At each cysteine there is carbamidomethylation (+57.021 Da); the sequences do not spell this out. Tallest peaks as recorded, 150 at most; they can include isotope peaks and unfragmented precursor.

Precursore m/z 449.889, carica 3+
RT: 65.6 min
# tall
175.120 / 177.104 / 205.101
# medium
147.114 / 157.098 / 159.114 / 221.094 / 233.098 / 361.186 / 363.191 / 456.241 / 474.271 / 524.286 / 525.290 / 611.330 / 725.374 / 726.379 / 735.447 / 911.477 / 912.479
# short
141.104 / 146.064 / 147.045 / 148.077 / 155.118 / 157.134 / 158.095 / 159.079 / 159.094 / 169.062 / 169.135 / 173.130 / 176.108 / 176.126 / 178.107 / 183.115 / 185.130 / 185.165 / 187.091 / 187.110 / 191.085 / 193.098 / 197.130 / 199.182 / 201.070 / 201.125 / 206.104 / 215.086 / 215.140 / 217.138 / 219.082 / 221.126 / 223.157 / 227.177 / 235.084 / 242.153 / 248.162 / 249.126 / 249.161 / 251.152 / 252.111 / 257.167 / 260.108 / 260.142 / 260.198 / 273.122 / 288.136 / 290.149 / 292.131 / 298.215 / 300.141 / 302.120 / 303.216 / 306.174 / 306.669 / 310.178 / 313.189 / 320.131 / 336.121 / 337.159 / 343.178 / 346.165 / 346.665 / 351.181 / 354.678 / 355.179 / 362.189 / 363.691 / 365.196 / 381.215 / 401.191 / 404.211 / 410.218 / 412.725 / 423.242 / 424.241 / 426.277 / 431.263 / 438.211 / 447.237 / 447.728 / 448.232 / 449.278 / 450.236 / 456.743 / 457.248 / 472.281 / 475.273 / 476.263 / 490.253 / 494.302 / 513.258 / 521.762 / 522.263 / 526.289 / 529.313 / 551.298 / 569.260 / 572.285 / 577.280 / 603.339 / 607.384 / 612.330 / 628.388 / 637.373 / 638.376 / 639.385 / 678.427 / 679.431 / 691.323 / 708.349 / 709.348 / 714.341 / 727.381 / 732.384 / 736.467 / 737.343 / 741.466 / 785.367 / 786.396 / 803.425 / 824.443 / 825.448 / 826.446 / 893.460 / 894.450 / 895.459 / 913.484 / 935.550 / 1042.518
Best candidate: GFTMSVNHLADR
ID confidence: confident
Calculated mass: 1346.6401 Da
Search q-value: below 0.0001
Precursor neutral mass: 1346.645 Da
Order not shown by the fragments: G1-F2
Peak labels: 177.104: a2 | 175.120: y1 | 205.101: b2 | 474.271: y4 | 725.374: y6 | 911.477: y8 | 361.186: y3 | 611.330: y5 | 159.114: internal SV-CO | 456.241: y8²⁺ | 912.479: y8 iso1 | 233.098: internal TM | 726.379: y6 iso1 | 363.191: y6²⁺ | 178.107: a2 iso1 | 824.443: y7 | 302.120: internal TMS-H2O | 708.349: y6-NH3 | 475.273: y4 iso1 | 343.178: y3-H2O | 447.728: y8-NH3²⁺ | 521.762: y9²⁺ | 252.111: internal NH | 456.743: y8²⁺ iso1 | 612.330: y5 iso1 | 320.131: internal TMS | 187.110: internal SV | 215.086: internal TM-H2O | 157.134: internal LA-CO | 362.189: y3 iso1 | 894.450: y8-NH3 | 185.130: internal LA | 251.152: internal HL | 825.448: y7 iso1 | 290.149: y2 | 288.136: b3-H2O | 219.082: internal MS | 354.678: y6-NH3²⁺ | 158.095: y1-NH3 | 412.725: y7²⁺ | 206.104: b2 iso1 | 187.091: b2-H2O | 438.211: internal SVNH | 273.122: y2-NH3 | 572.285: y10²⁺ | 191.085: internal MS-CO | 826.446: y7 iso2 | 913.484: y8 iso2 | 457.248: y8²⁺ iso2 | 365.196: internal NHL | 223.157: internal HL-CO | 176.126: y1 iso1 | 404.211: y7-NH3²⁺ | 363.691: y6²⁺ iso1 | 709.348: y6-NH3 iso1 | 895.459: y8-NH3 iso1 | 522.263: y9²⁺ iso1 | 448.232: y8-NH3²⁺ iso1 | 727.381: y6 iso2 | 447.237: y8-H2O²⁺ | 1042.518: y9 | 351.181: internal VNH | 201.070: internal MS-H2O | 249.126: internal FT | 893.460: y8-H2O | 355.179: y6-NH3²⁺ iso1

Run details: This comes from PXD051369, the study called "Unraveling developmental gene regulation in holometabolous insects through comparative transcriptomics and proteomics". The sample under study is from Bombyx mori. Conditions of this sample: material: whole animal; time: egg, freshly laid (white); stage: egg. The protease used was trypsin. Peptides were fragmented with HCD and the spectra were recorded on Orbitrap Exploris 480.